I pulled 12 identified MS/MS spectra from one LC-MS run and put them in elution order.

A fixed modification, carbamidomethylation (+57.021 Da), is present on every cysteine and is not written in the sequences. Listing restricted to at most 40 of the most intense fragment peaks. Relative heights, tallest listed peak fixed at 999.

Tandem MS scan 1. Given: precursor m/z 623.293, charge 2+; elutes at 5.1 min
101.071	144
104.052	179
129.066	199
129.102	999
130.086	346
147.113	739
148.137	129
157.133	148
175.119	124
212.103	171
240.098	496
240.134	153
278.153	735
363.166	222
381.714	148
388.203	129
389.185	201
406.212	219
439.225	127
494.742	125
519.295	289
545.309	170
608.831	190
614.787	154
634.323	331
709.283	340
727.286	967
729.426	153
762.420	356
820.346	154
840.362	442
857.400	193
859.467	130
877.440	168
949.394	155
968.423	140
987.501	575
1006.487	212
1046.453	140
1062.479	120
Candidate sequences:
1. (-17.03)-QQEDKDIQMK: 0.99
Mods: cyclisation to pyroglutamate on the N-terminus
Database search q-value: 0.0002
Identified fragments:
101.071	144	Imm-Q
104.052	179	Imm-M
129.066	199	?
129.102	999	y(1)-H2O
130.086	346	y(1)-NH3
147.113	739	y(1)
148.137	129	?
157.133	148	?
175.119	124	?
212.103	171	a(2)
240.098	496	b(2)
240.134	153	?
278.153	735	y(2)
363.166	222	?
381.714	148	y(6)²⁺
388.203	129	y(3)-H2O
389.185	201	y(3)-NH3
406.212	219	y(3)
439.225	127	y(7)²⁺
494.742	125	y(8)-H2O²⁺
519.295	289	y(4)
545.309	170	?
608.831	190	?
614.787	154	?
634.323	331	y(5)
709.283	340	b(6)-H2O
727.286	967	b(6)
729.426	153	?
762.420	356	y(6)
820.346	154	?
840.362	442	?
857.400	193	?
859.467	130	?
877.440	168	y(7)
949.394	155	?
968.423	140	b(8)
987.501	575	?
1006.487	212	y(8)
1046.453	140	?
1062.479	120	?

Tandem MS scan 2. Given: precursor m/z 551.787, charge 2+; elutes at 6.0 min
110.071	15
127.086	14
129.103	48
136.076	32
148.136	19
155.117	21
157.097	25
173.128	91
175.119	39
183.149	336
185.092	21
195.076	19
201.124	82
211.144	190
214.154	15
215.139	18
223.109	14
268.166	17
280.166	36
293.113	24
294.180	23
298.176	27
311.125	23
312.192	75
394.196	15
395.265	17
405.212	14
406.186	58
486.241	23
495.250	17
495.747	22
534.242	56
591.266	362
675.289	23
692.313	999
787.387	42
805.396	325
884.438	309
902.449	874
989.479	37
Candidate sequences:
1. LSPLTGQACR: 0.99
Mods: only the fixed ones
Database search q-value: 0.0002
Identified fragments:
110.071	15	?
127.086	14	?
129.103	48	?
136.076	32	?
148.136	19	?
155.117	21	?
157.097	25	internal SP-CO
173.128	91	a(2)
175.119	39	y(1)
183.149	336	internal PL-CO
185.092	21	internal SP
195.076	19	?
201.124	82	b(2)
211.144	190	internal PL
214.154	15	?
215.139	18	internal LT
223.109	14	?
268.166	17	?
280.166	36	b(3)-H2O
293.113	24	?
294.180	23	internal PLT-H2O
298.176	27	b(3)
311.125	23	?
312.192	75	internal PLT
394.196	15	y(7)-H2O²⁺
395.265	17	?
405.212	14	?
406.186	58	y(3)
486.241	23	y(9)-H2O²⁺
495.250	17	y(9)²⁺
495.747	22	?
534.242	56	y(4)
591.266	362	y(5)
675.289	23	y(6)-NH3
692.313	999	y(6)
787.387	42	y(7)-H2O
805.396	325	y(7)
884.438	309	y(8)-H2O
902.449	874	y(8)
989.479	37	y(9)

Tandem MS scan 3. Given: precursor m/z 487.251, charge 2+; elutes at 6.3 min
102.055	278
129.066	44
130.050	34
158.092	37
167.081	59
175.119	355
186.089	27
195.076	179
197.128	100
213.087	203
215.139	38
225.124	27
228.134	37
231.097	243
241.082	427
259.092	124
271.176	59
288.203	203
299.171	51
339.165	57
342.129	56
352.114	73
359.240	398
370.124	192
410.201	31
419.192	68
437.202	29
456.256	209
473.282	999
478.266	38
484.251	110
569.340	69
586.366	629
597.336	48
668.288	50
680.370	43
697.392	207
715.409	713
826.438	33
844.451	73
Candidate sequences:
1. EEELNAIR: 0.99
Mods: none
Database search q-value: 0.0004
Identified fragments:
102.055	278	a(1)
129.066	44	?
130.050	34	?
158.092	37	y(1)-NH3
167.081	59	?
175.119	355	y(1)
186.089	27	internal NA
195.076	179	?
197.128	100	?
213.087	203	?
215.139	38	?
225.124	27	?
228.134	37	internal LN
231.097	243	a(2)
241.082	427	b(2)-H2O
259.092	124	b(2)
271.176	59	y(2)-NH3
288.203	203	y(2)
299.171	51	internal LNA
339.165	57	?
342.129	56	?
352.114	73	?
359.240	398	y(3)
370.124	192	b(3)-H2O
410.201	31	?
419.192	68	?
437.202	29	?
456.256	209	y(4)-NH3
473.282	999	y(4)
478.266	38	?
484.251	110	?
569.340	69	y(5)-NH3
586.366	629	y(5)
597.336	48	?
668.288	50	b(6)-H2O
680.370	43	?
697.392	207	y(6)-H2O
715.409	713	y(6)
826.438	33	y(7)-H2O
844.451	73	y(7)

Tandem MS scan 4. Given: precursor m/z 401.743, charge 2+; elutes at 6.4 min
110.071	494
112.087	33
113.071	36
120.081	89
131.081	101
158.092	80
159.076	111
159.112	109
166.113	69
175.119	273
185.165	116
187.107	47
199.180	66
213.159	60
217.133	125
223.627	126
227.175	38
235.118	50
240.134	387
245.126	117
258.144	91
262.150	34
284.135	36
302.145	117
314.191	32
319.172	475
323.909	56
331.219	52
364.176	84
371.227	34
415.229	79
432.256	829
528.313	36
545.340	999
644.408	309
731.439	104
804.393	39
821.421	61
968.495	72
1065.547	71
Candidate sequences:
1. ASVLLGSR: 0.99
Mods: none
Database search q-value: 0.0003
Identified fragments:
110.071	494	?
112.087	33	Imm-R-NH3
113.071	36	?
120.081	89	?
131.081	101	a(2)
158.092	80	y(1)-NH3
159.076	111	b(2)
159.112	109	internal SV-CO
166.113	69	?
175.119	273	y(1)
185.165	116	internal VL-CO
187.107	47	internal SV
199.180	66	internal LL-CO
213.159	60	internal VL
217.133	125	?
223.627	126	?
227.175	38	internal LL
235.118	50	?
240.134	387	b(3)-H2O
245.126	117	y(2)-NH3
258.144	91	b(3)
262.150	34	y(2)
284.135	36	?
302.145	117	y(3)-NH3
314.191	32	y(6)-NH3²⁺
319.172	475	y(3)
323.909	56	?
331.219	52	?
364.176	84	?
371.227	34	b(4)
415.229	79	y(4)-NH3
432.256	829	y(4)
528.313	36	y(5)-NH3
545.340	999	y(5)
644.408	309	y(6)
731.439	104	y(7)
804.393	39	?
821.421	61	?
968.495	72	?
1065.547	71	?

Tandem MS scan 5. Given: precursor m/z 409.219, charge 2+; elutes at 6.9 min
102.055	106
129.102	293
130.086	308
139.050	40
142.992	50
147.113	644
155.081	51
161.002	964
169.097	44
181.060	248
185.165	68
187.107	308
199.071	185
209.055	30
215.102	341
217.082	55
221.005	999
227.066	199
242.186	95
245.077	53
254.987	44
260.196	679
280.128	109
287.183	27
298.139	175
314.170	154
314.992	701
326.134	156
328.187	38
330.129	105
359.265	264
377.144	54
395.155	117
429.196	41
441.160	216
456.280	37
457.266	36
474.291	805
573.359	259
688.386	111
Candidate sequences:
1. EDVDVLK: 0.99
Mods: none
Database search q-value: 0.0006
Identified fragments:
102.055	106	a(1)
129.102	293	y(1)-H2O
130.086	308	y(1)-NH3
139.050	40	?
142.992	50	?
147.113	644	y(1)
155.081	51	?
161.002	964	?
169.097	44	?
181.060	248	?
185.165	68	?
187.107	308	internal DV-CO
199.071	185	?
209.055	30	?
215.102	341	internal DV
217.082	55	a(2)
221.005	999	?
227.066	199	b(2)-H2O
242.186	95	y(2)-H2O
245.077	53	b(2)
254.987	44	?
260.196	679	y(2)
280.128	109	?
287.183	27	y(5)²⁺
298.139	175	?
314.170	154	internal VDV
314.992	701	?
326.134	156	b(3)-H2O
328.187	38	internal DVL
330.129	105	internal DVD
359.265	264	y(3)
377.144	54	?
395.155	117	?
429.196	41	internal DVDV
441.160	216	b(4)-H2O
456.280	37	y(4)-H2O
457.266	36	y(4)-NH3
474.291	805	y(4)
573.359	259	y(5)
688.386	111	y(6)

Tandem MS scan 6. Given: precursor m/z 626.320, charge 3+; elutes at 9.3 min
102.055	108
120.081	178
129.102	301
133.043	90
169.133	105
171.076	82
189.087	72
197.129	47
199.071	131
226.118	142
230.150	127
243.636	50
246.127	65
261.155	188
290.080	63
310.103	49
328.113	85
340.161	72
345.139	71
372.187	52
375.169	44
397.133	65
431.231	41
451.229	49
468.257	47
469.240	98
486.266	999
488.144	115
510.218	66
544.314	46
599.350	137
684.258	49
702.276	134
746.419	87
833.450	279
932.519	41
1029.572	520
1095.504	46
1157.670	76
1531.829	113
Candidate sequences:
1. ESECITKPVSFLPQNK: 0.99
Mods: only the fixed ones
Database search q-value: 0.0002
Identified fragments:
102.055	108	a(1)
120.081	178	Imm-F
129.102	301	y(1)-H2O
133.043	90	Imm-C(cam)
169.133	105	internal PV-CO
171.076	82	?
189.087	72	a(2)
197.129	47	internal PV
199.071	131	b(2)-H2O
226.118	142	internal PQ
230.150	127	internal TK
243.636	50	y(4)²⁺
246.127	65	?
261.155	188	y(2)
290.080	63	internal EC
310.103	49	?
328.113	85	b(3)-H2O
340.161	72	internal PQN
345.139	71	?
372.187	52	y(3)-NH3
375.169	44	internal CIT
397.133	65	?
431.231	41	internal PVSF
451.229	49	?
468.257	47	y(4)-H2O
469.240	98	y(4)-NH3
486.266	999	y(4)
488.144	115	b(4)-H2O
510.218	66	?
544.314	46	internal PVSFL
599.350	137	y(5)
684.258	49	?
702.276	134	b(6)-H2O
746.419	87	y(6)
833.450	279	y(7)
932.519	41	y(8)
1029.572	520	y(9)
1095.504	46	?
1157.670	76	y(10)
1531.829	113	y(13)

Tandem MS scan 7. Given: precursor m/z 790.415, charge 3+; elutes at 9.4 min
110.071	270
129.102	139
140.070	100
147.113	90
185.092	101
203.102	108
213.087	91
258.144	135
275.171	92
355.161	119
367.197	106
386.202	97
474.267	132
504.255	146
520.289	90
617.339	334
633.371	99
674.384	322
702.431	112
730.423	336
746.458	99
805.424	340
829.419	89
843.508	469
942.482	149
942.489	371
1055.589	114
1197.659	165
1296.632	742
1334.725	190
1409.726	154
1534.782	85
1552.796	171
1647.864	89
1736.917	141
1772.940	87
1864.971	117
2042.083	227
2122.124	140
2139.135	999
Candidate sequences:
1. ETPPTAHLILPEQHMSLAQQK: 0.99
Mods: none
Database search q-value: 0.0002
Identified fragments:
110.071	270	Imm-H
129.102	139	y(1)-H2O
140.070	100	?
147.113	90	y(1)
185.092	101	?
203.102	108	a(2)
213.087	91	b(2)-H2O
258.144	135	y(2)-NH3
275.171	92	y(2)
355.161	119	internal PEQ
367.197	106	internal PPTA
386.202	97	y(3)-NH3
474.267	132	y(4)
504.255	146	internal PPTAH
520.289	90	internal PTAHL
617.339	334	internal PPTAHL
633.371	99	internal PTAHLI
674.384	322	y(6)
702.431	112	?
730.423	336	?
746.458	99	?
805.424	340	y(7)
829.419	89	b(8)-H2O
843.508	469	?
942.482	149	y(8)
942.489	371	?
1055.589	114	b(10)-H2O
1197.659	165	?
1296.632	742	y(11)
1334.725	190	?
1409.726	154	y(12)
1534.782	85	?
1552.796	171	?
1647.864	89	?
1736.917	141	?
1772.940	87	y(15)
1864.971	117	?
2042.083	227	y(18)
2122.124	140	y(19)-NH3
2139.135	999	y(19)

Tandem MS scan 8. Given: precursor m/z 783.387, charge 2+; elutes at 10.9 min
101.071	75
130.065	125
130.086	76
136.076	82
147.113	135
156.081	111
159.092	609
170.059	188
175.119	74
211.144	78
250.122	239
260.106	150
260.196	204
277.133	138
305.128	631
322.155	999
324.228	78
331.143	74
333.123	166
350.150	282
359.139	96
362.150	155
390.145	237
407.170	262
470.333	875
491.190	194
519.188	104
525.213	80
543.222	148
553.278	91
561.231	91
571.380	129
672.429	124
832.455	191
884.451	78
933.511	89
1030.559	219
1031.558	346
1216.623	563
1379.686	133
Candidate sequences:
1. WYGEPTCTTPILK: 0.99
Mods: only the fixed ones
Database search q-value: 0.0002
Identified fragments:
101.071	75	?
130.065	125	?
130.086	76	y(1)-NH3
136.076	82	Imm-Y
147.113	135	y(1)
156.081	111	?
159.092	609	Imm-W
170.059	188	?
175.119	74	?
211.144	78	internal PI
250.122	239	?
260.106	150	?
260.196	204	y(2)
277.133	138	?
305.128	631	?
322.155	999	a(2)
324.228	78	internal PIL
331.143	74	?
333.123	166	?
350.150	282	b(2)
359.139	96	internal PTC
362.150	155	?
390.145	237	?
407.170	262	b(3)
470.333	875	y(4)
491.190	194	?
519.188	104	?
525.213	80	?
543.222	148	?
553.278	91	?
561.231	91	internal PTCTT
571.380	129	y(5)
672.429	124	y(6)
832.455	191	y(7)
884.451	78	?
933.511	89	y(8)
1030.559	219	y(9)
1031.558	346	?
1216.623	563	y(11)
1379.686	133	y(12)

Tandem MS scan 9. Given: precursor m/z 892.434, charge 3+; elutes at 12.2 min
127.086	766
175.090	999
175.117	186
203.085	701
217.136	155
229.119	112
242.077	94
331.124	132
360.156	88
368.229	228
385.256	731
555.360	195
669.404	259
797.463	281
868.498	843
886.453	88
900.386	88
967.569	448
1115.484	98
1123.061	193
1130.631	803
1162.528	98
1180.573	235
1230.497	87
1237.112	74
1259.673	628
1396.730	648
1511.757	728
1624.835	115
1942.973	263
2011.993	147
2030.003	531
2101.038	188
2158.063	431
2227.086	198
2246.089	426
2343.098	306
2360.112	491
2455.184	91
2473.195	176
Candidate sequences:
1. AMIDSGASGNFIDHEYVAQNGIPLR: 0.99
Mods: none
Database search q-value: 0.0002
Identified fragments:
127.086	766	?
175.090	999	a(2)
175.117	186	y(1)
203.085	701	b(2)
217.136	155	?
229.119	112	internal ID
242.077	94	?
331.124	132	internal DSGA
360.156	88	internal MID
368.229	228	y(3)-NH3
385.256	731	y(3)
555.360	195	y(5)
669.404	259	y(6)
797.463	281	y(7)
868.498	843	y(8)
886.453	88	y(15)²⁺
900.386	88	?
967.569	448	y(9)
1115.484	98	?
1123.061	193	y(21)²⁺
1130.631	803	y(10)
1162.528	98	?
1180.573	235	y(22)²⁺
1230.497	87	?
1237.112	74	y(23)²⁺
1259.673	628	y(11)
1396.730	648	y(12)
1511.757	728	y(13)
1624.835	115	y(14)
1942.973	263	y(17)
2011.993	147	y(18)-H2O
2030.003	531	y(18)
2101.038	188	y(19)
2158.063	431	y(20)
2227.086	198	y(21)-H2O
2246.089	426	?
2343.098	306	y(22)-NH3
2360.112	491	y(22)
2455.184	91	y(23)-H2O
2473.195	176	y(23)

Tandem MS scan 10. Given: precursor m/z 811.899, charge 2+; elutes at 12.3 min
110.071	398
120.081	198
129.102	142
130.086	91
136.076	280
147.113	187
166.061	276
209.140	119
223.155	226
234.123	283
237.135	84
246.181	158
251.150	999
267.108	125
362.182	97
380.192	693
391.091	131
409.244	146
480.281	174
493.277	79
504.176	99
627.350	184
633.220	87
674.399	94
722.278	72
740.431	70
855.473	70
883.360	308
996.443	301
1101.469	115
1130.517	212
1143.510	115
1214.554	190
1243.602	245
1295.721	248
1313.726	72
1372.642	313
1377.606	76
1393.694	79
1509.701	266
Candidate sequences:
1. LHEICDDIFAYVK: 0.99
Mods: only the fixed ones
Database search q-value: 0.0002
Identified fragments:
110.071	398	Imm-H
120.081	198	Imm-F
129.102	142	y(1)-H2O
130.086	91	y(1)-NH3
136.076	280	Imm-Y
147.113	187	y(1)
166.061	276	?
209.140	119	?
223.155	226	a(2)
234.123	283	?
237.135	84	?
246.181	158	y(2)
251.150	999	b(2)
267.108	125	internal HE
362.182	97	b(3)-H2O
380.192	693	b(3)
391.091	131	internal CDD
409.244	146	y(3)
480.281	174	y(4)
493.277	79	b(4)
504.176	99	internal ICDD
627.350	184	y(5)
633.220	87	?
674.399	94	?
722.278	72	?
740.431	70	y(6)
855.473	70	?
883.360	308	b(7)
996.443	301	b(8)
1101.469	115	?
1130.517	212	y(9)
1143.510	115	b(9)
1214.554	190	b(10)
1243.602	245	y(10)
1295.721	248	?
1313.726	72	?
1372.642	313	y(11)
1377.606	76	b(11)
1393.694	79	?
1509.701	266	y(12)

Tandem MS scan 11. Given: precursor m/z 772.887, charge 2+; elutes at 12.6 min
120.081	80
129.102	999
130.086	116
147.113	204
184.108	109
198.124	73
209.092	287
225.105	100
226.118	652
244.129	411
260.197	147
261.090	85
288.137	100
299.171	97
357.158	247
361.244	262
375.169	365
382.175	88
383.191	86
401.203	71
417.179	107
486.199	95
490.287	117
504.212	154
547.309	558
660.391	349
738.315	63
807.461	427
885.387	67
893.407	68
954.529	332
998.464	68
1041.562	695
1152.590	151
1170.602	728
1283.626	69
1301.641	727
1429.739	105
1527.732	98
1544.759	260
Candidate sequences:
1. DKMESFFLGETLK: 0.99
Mods: none
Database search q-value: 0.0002
Identified fragments:
120.081	80	Imm-F
129.102	999	y(1)-H2O
130.086	116	y(1)-NH3
147.113	204	y(1)
184.108	109	?
198.124	73	?
209.092	287	?
225.105	100	?
226.118	652	b(2)-H2O
244.129	411	b(2)
260.197	147	y(2)
261.090	85	internal ME
288.137	100	?
299.171	97	?
357.158	247	b(3)-H2O
361.244	262	y(3)
375.169	365	b(3)
382.175	88	internal SFF
383.191	86	?
401.203	71	internal LGET
417.179	107	?
486.199	95	b(4)-H2O
490.287	117	y(4)
504.212	154	b(4)
547.309	558	y(5)
660.391	349	y(6)
738.315	63	b(6)
807.461	427	y(7)
885.387	67	b(7)
893.407	68	?
954.529	332	y(8)
998.464	68	b(8)
1041.562	695	y(9)
1152.590	151	y(10)-H2O
1170.602	728	y(10)
1283.626	69	y(11)-H2O
1301.641	727	y(11)
1429.739	105	y(12)
1527.732	98	?
1544.759	260	parent

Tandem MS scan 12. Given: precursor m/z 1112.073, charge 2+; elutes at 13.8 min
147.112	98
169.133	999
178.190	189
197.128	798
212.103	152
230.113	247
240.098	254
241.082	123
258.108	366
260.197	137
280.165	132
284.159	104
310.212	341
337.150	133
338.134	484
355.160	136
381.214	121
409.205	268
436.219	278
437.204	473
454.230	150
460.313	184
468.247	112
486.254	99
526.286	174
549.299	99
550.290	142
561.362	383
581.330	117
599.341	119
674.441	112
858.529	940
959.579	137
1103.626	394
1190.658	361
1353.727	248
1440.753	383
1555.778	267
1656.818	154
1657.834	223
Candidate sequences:
1. QEPVITDSYSGSTPSITSLIK: 0.99
Mods: none
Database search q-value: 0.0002
Identified fragments:
147.112	98	y(1)
169.133	999	internal PV-CO
178.190	189	?
197.128	798	internal PV
212.103	152	?
230.113	247	a(2)
240.098	254	b(2)-H2O
241.082	123	b(2)-NH3
258.108	366	b(2)
260.197	137	y(2)
280.165	132	?
284.159	104	?
310.212	341	internal PVI
337.150	133	b(3)-H2O
338.134	484	b(3)-NH3
355.160	136	b(3)
381.214	121	?
409.205	268	?
436.219	278	b(4)-H2O
437.204	473	b(4)-NH3
454.230	150	b(4)
460.313	184	y(4)
468.247	112	?
486.254	99	internal PSITS
526.286	174	internal PVITD
549.299	99	b(5)-H2O
550.290	142	b(5)-NH3
561.362	383	y(5)
581.330	117	?
599.341	119	internal PSITSL
674.441	112	y(6)
858.529	940	y(8)
959.579	137	y(9)
1103.626	394	y(11)
1190.658	361	y(12)
1353.727	248	y(13)
1440.753	383	y(14)
1555.778	267	y(15)
1656.818	154	y(16)
1657.834	223	y(16) isotope

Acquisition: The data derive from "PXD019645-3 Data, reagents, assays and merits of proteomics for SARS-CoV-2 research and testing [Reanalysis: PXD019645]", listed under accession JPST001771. Recorded for this sample: material: cells. Digestion: trypsin. MS used: Orbitrap Fusion Lumos.